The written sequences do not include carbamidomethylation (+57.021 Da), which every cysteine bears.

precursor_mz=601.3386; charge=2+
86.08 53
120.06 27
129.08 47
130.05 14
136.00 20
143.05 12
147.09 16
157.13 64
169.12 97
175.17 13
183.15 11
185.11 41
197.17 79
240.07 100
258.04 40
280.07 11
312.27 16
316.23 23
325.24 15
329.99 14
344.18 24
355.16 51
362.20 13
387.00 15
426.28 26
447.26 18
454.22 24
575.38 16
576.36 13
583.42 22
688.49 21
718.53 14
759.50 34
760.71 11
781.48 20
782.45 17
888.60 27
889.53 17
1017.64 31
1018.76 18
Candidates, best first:
  ALEEALETVVK	99%
Formula: C53H92N12O19
Theoretical neutral mass: 1200.6602 Da
Precursor error: +2.1 ppm
Share of listed intensity explained: 36%
Bond coverage: 6 of 10
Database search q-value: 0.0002
Ion assignments:
147.09	y1+
575.38	y5+
688.49	y6+
759.50	y7+
888.60	y8+
1017.64	y9+
185.11	b2+
129.08	y1-H2O+
426.28	b4-NH3+
157.13	a2+
86.08	Imm-L/I
889.53	y8+ isotope
1018.76	y9+ isotope

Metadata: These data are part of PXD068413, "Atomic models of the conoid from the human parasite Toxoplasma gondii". The biological source of the sample is Toxoplasma gondii. The proteins were cleaved with trypsin. Mass spectrometer: Orbitrap Eclipse. Fragment masses are of low resolution, good to about 0.5 m/z.